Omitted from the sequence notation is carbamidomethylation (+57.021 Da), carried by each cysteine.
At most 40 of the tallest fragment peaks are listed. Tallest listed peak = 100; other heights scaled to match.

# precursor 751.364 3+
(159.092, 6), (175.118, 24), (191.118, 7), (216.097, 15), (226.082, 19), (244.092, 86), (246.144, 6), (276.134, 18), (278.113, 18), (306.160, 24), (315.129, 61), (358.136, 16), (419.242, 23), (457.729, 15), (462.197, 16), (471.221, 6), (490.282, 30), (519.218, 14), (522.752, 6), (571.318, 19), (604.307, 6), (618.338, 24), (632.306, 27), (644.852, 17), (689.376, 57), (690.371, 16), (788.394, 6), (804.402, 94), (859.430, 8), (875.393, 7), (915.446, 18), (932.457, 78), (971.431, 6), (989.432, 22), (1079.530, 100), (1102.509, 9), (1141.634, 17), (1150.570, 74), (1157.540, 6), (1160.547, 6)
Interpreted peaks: nothing assigned
Best candidate: no reliable match
Precursor neutral mass: 2251.070 Da

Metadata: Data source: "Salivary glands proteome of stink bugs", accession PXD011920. Experimental condition: material: salivary glands (mature females); extract: soluble protein, trypsin digest. Proteolytic enzyme: trypsin. For these measurements the instrument was Q Exactive Plus.